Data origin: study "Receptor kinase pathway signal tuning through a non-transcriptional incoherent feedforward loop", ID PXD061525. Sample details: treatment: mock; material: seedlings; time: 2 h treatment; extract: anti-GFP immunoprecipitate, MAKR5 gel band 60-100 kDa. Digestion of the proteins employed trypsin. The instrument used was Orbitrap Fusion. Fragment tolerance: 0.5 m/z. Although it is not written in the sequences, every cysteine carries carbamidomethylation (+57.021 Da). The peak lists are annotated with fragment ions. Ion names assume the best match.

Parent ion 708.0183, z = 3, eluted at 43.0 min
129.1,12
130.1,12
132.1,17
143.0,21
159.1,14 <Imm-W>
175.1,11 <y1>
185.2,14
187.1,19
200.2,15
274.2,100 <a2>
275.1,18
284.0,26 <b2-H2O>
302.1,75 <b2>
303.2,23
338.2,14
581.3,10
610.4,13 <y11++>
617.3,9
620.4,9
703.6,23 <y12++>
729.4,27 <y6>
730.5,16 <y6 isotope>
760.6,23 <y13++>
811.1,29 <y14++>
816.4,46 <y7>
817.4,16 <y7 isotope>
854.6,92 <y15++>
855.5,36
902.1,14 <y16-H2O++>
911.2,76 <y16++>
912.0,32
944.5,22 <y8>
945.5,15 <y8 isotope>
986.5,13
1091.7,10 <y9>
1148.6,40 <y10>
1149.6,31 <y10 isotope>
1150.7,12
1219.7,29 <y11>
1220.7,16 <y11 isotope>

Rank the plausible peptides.
DWLSTNWAGFKSPEQISR [99%]